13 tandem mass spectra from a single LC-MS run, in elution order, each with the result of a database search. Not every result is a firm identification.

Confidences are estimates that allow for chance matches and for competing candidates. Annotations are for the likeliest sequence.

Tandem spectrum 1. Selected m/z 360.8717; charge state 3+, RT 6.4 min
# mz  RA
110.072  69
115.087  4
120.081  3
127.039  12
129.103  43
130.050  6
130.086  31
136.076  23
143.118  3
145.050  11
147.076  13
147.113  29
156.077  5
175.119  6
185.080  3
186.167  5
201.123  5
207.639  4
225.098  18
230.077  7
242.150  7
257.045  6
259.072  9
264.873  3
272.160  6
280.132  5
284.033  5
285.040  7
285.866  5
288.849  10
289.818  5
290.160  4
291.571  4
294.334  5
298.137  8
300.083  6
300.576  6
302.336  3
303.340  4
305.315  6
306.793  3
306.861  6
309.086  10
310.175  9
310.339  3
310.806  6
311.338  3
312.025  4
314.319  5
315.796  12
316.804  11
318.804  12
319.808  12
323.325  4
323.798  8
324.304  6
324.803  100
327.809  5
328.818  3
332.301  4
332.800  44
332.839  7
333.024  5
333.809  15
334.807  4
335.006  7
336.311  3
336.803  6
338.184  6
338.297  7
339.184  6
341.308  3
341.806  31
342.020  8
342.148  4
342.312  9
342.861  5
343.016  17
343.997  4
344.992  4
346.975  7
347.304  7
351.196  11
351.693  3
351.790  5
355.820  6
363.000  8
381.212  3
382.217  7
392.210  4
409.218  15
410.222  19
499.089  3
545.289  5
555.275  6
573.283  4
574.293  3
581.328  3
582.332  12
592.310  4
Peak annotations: nothing assigned
Shortlist: no confident match

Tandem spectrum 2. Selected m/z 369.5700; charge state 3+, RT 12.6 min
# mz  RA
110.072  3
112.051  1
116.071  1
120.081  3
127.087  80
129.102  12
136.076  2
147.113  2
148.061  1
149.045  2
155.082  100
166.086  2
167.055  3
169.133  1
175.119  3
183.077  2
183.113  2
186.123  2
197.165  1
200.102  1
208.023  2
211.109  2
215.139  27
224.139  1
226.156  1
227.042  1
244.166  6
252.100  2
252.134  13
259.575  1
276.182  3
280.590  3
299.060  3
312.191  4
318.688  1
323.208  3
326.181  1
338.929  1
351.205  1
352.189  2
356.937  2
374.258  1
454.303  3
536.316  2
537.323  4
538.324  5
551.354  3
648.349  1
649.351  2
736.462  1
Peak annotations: 129.102 (y1-H2O), 147.113 (y1), 226.156 (y2-H2O), 244.166 (y2), 276.182 (y5++), 318.688 (b6-NH3++), 454.303 (y4), 551.354 (y5), 736.462 (y7)
Shortlist: {"KLEGKPPLPK": "75%", "something else": "25%"}

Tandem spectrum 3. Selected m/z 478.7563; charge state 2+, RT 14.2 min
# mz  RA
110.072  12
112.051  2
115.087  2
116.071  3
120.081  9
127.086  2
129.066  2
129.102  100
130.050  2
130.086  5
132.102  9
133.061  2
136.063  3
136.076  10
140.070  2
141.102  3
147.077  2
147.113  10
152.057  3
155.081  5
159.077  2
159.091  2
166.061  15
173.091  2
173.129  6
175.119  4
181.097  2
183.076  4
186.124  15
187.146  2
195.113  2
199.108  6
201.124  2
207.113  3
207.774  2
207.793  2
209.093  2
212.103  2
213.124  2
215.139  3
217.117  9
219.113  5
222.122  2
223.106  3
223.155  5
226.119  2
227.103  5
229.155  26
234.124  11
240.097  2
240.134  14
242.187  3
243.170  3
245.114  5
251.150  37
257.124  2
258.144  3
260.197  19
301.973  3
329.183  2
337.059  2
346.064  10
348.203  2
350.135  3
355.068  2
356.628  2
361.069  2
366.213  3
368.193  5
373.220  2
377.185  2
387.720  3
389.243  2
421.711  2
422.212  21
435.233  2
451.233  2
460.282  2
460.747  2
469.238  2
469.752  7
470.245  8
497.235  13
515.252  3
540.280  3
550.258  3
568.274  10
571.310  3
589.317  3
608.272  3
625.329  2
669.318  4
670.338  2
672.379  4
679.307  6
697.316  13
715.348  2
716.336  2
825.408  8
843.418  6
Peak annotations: 129.102 (y1-H2O), 130.086 (y1-NH3), 147.113 (y1), 155.081 (a2), 183.076 (b2), 212.103 (a3), 240.097 (b3), 242.187 (y2-H2O), 243.170 (y2-NH3), 260.197 (y2), 368.193 (b4), 387.720 (y7++), 389.243 (y3), 469.752 (p-H2O++), 470.245 (p-NH3++), 540.280 (a6), 550.258 (b6-H2O), 568.274 (b6), 571.310 (y5-H2O), 589.317 (y5), 669.318 (a7), 679.307 (b7-H2O), 697.316 (b7)
Shortlist: {"[-17.0265]-QAGKAEEIK": "80%", "something else": "20%"}

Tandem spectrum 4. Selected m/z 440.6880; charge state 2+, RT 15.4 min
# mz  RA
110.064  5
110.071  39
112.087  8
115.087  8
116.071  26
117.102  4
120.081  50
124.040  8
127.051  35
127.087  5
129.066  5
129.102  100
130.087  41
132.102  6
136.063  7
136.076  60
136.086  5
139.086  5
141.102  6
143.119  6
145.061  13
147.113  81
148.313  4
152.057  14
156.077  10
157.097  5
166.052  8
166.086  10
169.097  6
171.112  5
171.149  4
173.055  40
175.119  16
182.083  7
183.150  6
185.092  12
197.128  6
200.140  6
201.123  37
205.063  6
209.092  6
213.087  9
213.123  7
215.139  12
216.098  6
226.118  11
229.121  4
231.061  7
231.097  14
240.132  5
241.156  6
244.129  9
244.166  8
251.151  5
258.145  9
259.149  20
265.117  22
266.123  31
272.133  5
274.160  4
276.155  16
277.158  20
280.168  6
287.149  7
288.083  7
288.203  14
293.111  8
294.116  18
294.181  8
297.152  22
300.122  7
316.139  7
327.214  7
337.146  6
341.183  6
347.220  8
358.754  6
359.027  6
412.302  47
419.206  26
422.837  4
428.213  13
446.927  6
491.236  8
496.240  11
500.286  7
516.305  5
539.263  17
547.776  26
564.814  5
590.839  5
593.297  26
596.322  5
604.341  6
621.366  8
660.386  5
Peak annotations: nothing assigned
Shortlist: unassigned

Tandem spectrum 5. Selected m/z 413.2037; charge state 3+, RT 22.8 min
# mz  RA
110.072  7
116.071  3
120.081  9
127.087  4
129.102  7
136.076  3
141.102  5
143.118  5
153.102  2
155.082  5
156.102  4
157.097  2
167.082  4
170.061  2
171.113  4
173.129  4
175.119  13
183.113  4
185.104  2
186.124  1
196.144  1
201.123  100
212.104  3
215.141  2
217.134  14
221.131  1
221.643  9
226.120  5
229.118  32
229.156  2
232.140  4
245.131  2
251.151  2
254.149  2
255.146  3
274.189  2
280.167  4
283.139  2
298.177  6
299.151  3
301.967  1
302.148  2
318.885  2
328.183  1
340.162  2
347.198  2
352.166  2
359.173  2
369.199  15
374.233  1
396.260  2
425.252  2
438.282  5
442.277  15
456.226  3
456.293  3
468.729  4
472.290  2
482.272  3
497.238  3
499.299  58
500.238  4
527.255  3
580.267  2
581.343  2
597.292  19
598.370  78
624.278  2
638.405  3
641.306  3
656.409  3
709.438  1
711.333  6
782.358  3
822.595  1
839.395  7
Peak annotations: nothing assigned
Shortlist: no reliable match

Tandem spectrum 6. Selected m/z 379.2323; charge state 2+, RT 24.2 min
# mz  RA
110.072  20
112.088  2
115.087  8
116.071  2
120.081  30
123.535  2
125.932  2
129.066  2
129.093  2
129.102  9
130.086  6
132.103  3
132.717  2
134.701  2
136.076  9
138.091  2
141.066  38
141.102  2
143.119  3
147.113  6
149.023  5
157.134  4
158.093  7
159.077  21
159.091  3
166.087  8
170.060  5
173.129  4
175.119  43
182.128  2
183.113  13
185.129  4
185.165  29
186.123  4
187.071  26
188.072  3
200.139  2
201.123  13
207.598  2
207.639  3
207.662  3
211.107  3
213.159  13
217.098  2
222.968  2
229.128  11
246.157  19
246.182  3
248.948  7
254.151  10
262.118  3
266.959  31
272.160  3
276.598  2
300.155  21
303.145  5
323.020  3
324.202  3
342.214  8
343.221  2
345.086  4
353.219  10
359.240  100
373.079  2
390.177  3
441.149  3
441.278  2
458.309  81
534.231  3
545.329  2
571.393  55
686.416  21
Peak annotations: 112.088 (imm R-NH3), 157.134 (int LA-CO), 158.093 (y1-NH3), 159.077 (a2), 175.119 (y1), 185.129 (int LA), 185.165 (int LV-CO), 187.071 (b2), 213.159 (int LV), 229.128 (y2-NH3), 246.157 (y2), 272.160 (a3), 300.155 (b3), 342.214 (y3-NH3), 359.240 (y3), 441.278 (y4-NH3), 458.309 (y4), 571.393 (y5), 686.416 (y6)
Shortlist: {"ADLVLAR": "95%"}
Error: +0.9 ppm | Residues whose order the peaks leave open: none

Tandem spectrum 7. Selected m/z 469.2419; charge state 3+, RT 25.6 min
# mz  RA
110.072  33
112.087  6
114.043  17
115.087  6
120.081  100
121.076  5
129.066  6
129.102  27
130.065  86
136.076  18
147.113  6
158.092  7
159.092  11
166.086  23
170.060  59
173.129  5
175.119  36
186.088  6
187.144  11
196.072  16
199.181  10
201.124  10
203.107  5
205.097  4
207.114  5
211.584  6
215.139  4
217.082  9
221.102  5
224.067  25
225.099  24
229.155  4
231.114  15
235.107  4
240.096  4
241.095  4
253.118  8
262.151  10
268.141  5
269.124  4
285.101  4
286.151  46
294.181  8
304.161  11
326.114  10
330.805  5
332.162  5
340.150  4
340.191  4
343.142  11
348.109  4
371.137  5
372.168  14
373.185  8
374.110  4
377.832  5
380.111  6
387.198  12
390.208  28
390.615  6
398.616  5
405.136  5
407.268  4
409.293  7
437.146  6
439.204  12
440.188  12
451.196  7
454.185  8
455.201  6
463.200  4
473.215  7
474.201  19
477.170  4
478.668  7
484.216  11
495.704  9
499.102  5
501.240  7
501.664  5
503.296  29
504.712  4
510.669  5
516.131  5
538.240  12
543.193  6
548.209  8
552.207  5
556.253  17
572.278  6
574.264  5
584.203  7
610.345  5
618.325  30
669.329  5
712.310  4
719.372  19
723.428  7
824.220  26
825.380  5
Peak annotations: 110.072 (imm H), 112.087 (imm R-NH3), 120.081 (imm F), 158.092 (y1-NH3), 175.119 (y1), 225.099 (b2), 262.151 (y2), 372.168 (b3), 373.185 (y3-NH3), 390.208 (y3), 455.201 (b4-H2O), 473.215 (b4), 503.296 (y4), 556.253 (b5-H2O), 574.264 (b5), 618.325 (y5), 719.372 (y6)
Shortlist: {"SHFTTLTDIQSR": "99%"}
Error: +2.9 ppm | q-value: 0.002 | Residues whose order the peaks leave open: S1-H2

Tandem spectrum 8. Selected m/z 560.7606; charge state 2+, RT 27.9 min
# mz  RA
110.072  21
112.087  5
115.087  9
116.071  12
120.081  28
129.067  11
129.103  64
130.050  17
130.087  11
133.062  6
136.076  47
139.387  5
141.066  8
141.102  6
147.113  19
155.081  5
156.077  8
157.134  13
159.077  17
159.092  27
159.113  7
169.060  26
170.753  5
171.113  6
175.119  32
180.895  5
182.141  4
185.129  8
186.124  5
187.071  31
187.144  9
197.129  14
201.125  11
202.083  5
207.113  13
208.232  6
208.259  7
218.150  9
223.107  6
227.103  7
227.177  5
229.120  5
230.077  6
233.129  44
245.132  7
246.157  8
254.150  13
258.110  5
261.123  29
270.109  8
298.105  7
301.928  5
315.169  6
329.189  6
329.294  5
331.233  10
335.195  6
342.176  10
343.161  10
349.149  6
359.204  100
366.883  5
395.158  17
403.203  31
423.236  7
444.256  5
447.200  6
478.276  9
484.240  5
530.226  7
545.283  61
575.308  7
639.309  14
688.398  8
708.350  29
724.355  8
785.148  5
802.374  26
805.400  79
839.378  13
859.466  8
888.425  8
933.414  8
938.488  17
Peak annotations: 112.087 (imm R-NH3), 136.076 (imm Y), 159.077 (a2), 159.092 (imm W), 169.060 (b2-H2O), 175.119 (y1), 187.071 (b2), 227.103 (int EP), 233.129 (int PY-CO), 261.123 (int PY), 298.105 (b3-H2O), 342.176 (y3-NH3), 359.204 (y3), 395.158 (b4-H2O), 403.203 (y6++), 447.200 (int PYW), 545.283 (y4), 708.350 (y5), 805.400 (y6)
Shortlist: {"EGEPYWPSR": "95%"}
Error: +7.2 ppm | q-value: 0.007 | Taxon: Verticillium dahliae | Residues whose order the peaks leave open: E1-G2, P7-S8

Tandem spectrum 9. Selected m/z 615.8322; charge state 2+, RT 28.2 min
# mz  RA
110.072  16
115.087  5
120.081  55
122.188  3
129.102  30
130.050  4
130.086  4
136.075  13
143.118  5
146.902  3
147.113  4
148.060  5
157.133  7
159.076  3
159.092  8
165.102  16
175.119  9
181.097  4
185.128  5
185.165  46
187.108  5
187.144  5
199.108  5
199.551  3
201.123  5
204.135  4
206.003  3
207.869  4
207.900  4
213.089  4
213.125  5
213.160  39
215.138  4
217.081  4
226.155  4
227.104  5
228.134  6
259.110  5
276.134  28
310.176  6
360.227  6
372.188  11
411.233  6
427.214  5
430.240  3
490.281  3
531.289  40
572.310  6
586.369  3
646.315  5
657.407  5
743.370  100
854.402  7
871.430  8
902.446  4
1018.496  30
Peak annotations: 120.081 (imm F), 159.076 (int TG), 175.119 (y1), 181.097 (int PT-H2O), 185.165 (a2), 199.108 (int PT), 213.089 (int PD), 213.160 (b2), 217.081 (int DT), 276.134 (int FQ), 360.227 (b3), 372.188 (y7++), 427.214 (y8-H2O++), 430.240 (y4), 531.289 (y5), 646.315 (y6), 743.370 (y7), 854.402 (y8-NH3), 871.430 (y8), 1018.496 (y9)
Shortlist: {"VIFQPDTGPTR": "95%"}
Error: +7.6 ppm | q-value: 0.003 | Taxon: Verticillium dahliae | Residues whose order the peaks leave open: V1-I2, G8-T10

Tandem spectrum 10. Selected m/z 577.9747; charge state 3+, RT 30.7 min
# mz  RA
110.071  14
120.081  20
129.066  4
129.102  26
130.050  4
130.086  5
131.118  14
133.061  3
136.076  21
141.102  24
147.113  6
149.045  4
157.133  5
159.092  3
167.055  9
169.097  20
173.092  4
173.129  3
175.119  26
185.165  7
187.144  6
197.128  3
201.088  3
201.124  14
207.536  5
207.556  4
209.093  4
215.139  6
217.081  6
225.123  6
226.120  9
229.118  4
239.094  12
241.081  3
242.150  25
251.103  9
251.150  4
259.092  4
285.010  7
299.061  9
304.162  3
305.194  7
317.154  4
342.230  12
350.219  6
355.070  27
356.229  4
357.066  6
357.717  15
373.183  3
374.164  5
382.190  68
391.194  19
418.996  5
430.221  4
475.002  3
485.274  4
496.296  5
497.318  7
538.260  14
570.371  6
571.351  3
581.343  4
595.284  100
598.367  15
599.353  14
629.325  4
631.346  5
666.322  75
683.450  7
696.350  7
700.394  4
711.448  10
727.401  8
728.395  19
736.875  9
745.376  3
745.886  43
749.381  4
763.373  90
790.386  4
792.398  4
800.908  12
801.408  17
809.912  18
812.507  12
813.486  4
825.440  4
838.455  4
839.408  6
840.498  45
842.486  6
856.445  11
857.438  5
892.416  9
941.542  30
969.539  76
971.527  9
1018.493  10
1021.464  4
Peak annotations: nothing assigned
Shortlist: unidentified

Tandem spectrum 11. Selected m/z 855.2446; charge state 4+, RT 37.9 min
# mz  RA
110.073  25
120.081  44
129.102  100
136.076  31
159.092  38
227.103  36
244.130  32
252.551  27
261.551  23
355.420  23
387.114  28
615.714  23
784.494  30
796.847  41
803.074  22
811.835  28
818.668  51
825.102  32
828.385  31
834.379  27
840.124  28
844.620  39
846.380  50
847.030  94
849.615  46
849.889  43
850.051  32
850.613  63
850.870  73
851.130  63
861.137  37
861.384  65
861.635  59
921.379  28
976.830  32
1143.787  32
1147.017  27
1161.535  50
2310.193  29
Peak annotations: nothing assigned
Shortlist: unidentified

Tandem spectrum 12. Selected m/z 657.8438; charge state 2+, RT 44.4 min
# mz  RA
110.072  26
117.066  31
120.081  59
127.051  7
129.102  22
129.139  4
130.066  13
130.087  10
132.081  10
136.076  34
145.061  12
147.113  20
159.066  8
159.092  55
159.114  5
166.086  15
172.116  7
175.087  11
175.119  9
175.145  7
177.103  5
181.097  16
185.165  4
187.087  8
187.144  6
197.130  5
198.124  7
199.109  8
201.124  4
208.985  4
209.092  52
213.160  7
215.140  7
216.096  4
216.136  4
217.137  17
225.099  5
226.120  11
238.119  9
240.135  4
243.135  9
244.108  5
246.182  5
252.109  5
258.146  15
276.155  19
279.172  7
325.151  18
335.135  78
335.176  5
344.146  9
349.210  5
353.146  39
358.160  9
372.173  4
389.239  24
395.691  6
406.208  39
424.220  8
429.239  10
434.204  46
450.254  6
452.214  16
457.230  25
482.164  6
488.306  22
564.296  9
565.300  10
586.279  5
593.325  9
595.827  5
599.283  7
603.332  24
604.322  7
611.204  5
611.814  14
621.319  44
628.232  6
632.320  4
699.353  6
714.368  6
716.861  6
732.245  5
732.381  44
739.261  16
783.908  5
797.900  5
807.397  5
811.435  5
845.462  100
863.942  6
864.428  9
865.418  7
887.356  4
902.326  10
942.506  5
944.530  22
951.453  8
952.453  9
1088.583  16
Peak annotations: 129.102 (y1-H2O), 130.087 (y1-NH3), 147.113 (y1), 199.109 (a2), 209.092 (b2-H2O), 258.146 (y2-H2O), 276.155 (y2), 344.146 (int EDV), 353.146 (b4-H2O), 358.160 (int LED), 389.239 (y3), 452.214 (b5-H2O), 457.230 (int VLED), 488.306 (y4), 565.300 (b6-H2O), 593.325 (y11++), 603.332 (y5), 714.368 (y6-H2O), 732.381 (y6), 845.462 (y7), 944.530 (y8), 1088.583 (y10)
Shortlist: {"EPGSVLEDVIEK": "99%"}
Error: +1.2 ppm | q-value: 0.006 | Residues whose order the peaks leave open: G3-S4

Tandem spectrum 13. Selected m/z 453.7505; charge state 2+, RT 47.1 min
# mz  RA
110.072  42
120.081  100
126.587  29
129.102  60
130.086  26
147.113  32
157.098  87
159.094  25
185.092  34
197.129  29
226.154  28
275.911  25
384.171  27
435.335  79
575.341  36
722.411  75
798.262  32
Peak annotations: nothing assigned
Shortlist: no peptide assigned

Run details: The digestion used trypsin. Acquired on Q Exactive with HCD.